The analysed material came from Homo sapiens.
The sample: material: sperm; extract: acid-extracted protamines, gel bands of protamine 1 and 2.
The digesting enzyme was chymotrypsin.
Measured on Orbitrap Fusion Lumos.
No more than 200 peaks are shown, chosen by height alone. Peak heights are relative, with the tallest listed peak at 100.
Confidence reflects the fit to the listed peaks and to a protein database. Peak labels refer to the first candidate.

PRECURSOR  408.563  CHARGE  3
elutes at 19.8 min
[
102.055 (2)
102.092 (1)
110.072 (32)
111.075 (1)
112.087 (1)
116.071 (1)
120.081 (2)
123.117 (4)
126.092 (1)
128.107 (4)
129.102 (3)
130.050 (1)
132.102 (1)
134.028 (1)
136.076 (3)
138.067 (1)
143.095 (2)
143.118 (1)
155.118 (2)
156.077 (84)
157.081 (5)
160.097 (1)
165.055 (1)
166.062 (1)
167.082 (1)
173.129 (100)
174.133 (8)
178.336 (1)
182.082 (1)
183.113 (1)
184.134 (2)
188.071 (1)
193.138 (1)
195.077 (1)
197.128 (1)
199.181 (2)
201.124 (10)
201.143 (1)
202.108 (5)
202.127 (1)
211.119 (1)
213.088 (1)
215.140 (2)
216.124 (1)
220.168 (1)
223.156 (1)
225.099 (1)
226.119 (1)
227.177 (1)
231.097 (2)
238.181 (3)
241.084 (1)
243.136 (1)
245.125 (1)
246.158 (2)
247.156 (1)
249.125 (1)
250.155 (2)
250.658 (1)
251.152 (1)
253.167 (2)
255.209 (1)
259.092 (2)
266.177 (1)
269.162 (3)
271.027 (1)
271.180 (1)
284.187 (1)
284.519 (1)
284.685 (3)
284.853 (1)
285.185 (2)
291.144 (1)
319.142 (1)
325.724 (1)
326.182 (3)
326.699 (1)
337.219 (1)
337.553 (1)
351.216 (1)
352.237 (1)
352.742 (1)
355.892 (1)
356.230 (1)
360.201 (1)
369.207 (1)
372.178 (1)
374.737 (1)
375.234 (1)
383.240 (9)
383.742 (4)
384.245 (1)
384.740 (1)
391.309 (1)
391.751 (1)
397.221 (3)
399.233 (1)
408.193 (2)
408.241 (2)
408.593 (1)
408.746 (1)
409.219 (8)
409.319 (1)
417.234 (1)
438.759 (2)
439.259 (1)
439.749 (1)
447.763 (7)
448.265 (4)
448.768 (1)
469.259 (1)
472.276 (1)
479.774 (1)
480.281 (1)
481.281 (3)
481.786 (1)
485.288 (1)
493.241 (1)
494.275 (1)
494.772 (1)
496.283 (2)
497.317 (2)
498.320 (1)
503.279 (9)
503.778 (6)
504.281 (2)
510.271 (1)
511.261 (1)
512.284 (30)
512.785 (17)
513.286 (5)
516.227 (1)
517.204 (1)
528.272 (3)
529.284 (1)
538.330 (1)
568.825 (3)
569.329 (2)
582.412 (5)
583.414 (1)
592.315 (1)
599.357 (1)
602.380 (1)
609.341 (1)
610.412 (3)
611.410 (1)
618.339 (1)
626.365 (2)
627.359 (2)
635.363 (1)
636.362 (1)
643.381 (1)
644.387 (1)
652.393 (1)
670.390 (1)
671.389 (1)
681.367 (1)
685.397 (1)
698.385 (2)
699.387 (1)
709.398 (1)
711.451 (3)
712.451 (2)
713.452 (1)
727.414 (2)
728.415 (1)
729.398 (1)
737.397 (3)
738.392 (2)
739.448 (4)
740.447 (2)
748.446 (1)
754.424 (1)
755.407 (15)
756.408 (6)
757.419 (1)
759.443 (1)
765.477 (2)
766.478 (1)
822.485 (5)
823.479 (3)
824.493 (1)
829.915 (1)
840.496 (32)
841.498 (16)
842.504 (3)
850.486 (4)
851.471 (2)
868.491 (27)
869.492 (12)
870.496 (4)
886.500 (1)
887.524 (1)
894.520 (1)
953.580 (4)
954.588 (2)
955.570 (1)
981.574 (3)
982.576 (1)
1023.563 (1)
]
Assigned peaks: 173.129 [a2] | 156.077 [y1] | 110.072 [imm. H] | 512.284 [y9++] | 512.785 [y9++ isotope] | 201.124 [b2] | 383.240 [y7++] | 503.279 [y9-H2O++] | 174.133 [a2 isotope] | 447.763 [y8++] | 503.778 [y9-H2O++ isotope] | 157.081 [y1 isotope] | 513.286 [y9++ 2nd isotope] | 383.742 [y7++ isotope] | 448.265 [y8++ isotope] | 326.182 [y3] | 269.162 [y2] | 397.221 [y4] | 568.825 [y10++] | 102.055 [imm. E] | 215.140 [internal-LE-CO] | 259.092 [internal-EE] | 496.283 [y5] | 231.097 [internal-EE-CO] | 504.281 [y9-H2O++ 2nd isotope] | 438.759 [y8-H2O++] | 765.477 [y7] | 569.329 [y10++ isotope] | 635.363 [y6-NH3] | 241.084 [internal-EE-H2O] | 894.520 [y8] | 111.075 [imm. H isotope] | 652.393 [y6] | 243.136 [internal-LE] | 766.478 [y7 isotope] | 112.087 [imm. R-NH3] | 326.699 [y6++] | 439.259 [y8-H2O++ isotope] | 448.768 [y8++ 2nd isotope] | 183.113 [b2-H2O] | 748.446 [y7-NH3] | 384.245 [y7++ 2nd isotope] | 399.233 [internal-ELR] | 469.259 [b9-H2O++] | 202.127 [b2 isotope] | 636.362 [y6-NH3 isotope] | 1023.563 [y9] | 251.152 [y2-H2O] | 138.067 [y1-H2O] | 372.178 [internal-LEE]
First choice: SLEELRVAGIH 99%
Molecular formula: C53H90N16O17
Calculated monoisotopic mass: 1222.6670 Da
Intensity explained: 55%
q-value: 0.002
Species: Homo sapiens
Specificity: one end was not made by the enzyme